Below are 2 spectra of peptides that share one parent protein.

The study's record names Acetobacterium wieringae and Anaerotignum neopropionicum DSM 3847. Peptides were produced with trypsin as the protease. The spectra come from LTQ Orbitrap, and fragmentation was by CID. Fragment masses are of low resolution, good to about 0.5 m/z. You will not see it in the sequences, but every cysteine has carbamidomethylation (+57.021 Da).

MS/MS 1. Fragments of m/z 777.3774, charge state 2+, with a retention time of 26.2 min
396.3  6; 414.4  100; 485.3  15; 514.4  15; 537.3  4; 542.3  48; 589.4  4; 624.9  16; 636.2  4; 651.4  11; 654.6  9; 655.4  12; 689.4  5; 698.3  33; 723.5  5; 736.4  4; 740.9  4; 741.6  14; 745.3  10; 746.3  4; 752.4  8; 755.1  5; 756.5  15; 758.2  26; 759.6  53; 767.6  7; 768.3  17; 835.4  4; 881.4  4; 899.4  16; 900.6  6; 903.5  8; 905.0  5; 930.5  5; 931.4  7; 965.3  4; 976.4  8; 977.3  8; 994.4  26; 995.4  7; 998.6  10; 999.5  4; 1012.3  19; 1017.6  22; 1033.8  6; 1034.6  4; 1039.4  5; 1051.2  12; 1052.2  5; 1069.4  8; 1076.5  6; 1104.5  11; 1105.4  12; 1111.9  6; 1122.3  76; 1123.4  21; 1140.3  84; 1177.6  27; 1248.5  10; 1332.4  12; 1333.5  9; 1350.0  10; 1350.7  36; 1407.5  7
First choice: ASFACNM(ox)TLGAPIGK, probability 0.99
Identified fragments: {"y4": 414.4, "b11": 1140.3, "y6": 542.3, "b13": 1350.7, "y13++": 698.3, "y11": 1177.6, "b9-H2O": 994.4, "y10": 1017.6, "precursor-H2O++": 768.3, "y12++": 624.9, "b8": 899.4, "y8": 756.5, "y5": 485.3, "y7": 655.4, "b6": 651.4, "y9": 903.5, "b10": 1069.4, "b14": 1407.5, "y4-H2O": 396.3, "y13-H2O++": 689.4, "y11++": 589.4, "b8-H2O": 881.4, "b5": 537.3}

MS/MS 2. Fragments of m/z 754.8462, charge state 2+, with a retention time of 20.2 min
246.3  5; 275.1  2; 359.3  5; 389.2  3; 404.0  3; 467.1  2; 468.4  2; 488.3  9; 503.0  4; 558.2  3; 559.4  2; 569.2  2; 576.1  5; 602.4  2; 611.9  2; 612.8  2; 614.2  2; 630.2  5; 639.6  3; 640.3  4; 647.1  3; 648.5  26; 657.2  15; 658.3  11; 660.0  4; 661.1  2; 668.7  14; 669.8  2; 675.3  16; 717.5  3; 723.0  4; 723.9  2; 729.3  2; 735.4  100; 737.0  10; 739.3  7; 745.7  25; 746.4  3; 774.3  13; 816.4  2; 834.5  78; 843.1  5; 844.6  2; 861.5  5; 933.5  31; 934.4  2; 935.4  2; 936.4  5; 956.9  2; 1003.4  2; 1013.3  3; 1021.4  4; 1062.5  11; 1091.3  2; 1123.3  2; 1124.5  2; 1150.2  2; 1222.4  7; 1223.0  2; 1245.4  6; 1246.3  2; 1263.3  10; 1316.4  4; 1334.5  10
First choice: ATNCEVVSCELAR, probability 0.99
Identified fragments: {"y6": 735.4, "y7": 834.5, "y8": 933.5, "y5": 648.5, "precursor-H2O++": 745.7, "b6": 675.3, "b6-H2O": 657.2, "y11++": 668.7, "b7": 774.3, "y9": 1062.5, "b11": 1263.3, "b12": 1334.5, "y4": 488.3, "b11-H2O": 1245.4, "b8": 861.5, "b5": 576.1, "y3": 359.3, "y2": 246.3, "b9": 1021.4, "b5-H2O": 558.2, "y8 iso1": 934.4, "b11-H2O iso1": 1246.3, "y10++": 611.9, "b9-H2O": 1003.4, "y7-H2O": 816.4}

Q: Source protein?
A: Propanediol utilization microcompartment protein PduB (pduB, A0A1F2PF52, Acetobacterium wieringae).

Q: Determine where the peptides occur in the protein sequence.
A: ATNCEVVSCELAR (93-105), ASFACNMTLGAPIGK (161-175).

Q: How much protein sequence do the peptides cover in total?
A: Residues covered: 28; residues in the protein: 261; coverage: 11%.